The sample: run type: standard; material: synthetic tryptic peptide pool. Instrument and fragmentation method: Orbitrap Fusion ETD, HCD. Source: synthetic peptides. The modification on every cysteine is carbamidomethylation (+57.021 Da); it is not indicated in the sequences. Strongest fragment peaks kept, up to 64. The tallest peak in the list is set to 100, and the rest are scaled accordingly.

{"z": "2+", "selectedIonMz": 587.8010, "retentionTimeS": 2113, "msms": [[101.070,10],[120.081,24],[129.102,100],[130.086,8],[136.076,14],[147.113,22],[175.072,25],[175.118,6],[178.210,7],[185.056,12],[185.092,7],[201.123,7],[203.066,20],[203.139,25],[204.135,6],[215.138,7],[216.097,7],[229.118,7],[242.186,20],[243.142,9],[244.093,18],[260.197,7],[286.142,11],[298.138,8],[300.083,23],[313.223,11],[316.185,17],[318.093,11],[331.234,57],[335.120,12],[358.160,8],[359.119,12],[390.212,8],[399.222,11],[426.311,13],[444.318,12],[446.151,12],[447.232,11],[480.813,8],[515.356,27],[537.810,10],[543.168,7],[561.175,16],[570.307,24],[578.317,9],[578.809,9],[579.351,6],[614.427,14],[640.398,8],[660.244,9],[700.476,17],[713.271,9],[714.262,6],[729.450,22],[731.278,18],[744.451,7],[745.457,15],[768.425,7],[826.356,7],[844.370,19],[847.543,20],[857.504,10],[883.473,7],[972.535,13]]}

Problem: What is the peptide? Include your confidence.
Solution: DSDQDVALKLA [almost certain, 99%]

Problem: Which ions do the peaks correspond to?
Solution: 101.070 -> imm(Q), 175.072 -> a2, 185.056 -> b2-H2O, 203.066 -> b2, 203.139 -> y2, 216.097 -> int(DQ-CO), 242.186 -> int(LK), 244.093 -> int(DQ), 286.142 -> int(DVA), 300.083 -> b3-H2O, 313.223 -> y3-H2O, 318.093 -> b3, 331.234 -> y3, 359.119 -> int(DQD), 399.222 -> int(DVAL), 426.311 -> y4-H2O, 444.318 -> y4, 446.151 -> b4, 515.356 -> y5, 543.168 -> b5-H2O, 561.175 -> b5, 614.427 -> y6, 660.244 -> b6, 713.271 -> b7-H2O, 714.262 -> b7-NH3, 729.450 -> y7, 731.278 -> b7, 826.356 -> b8-H2O, 844.370 -> b8, 857.504 -> y8, 972.535 -> y9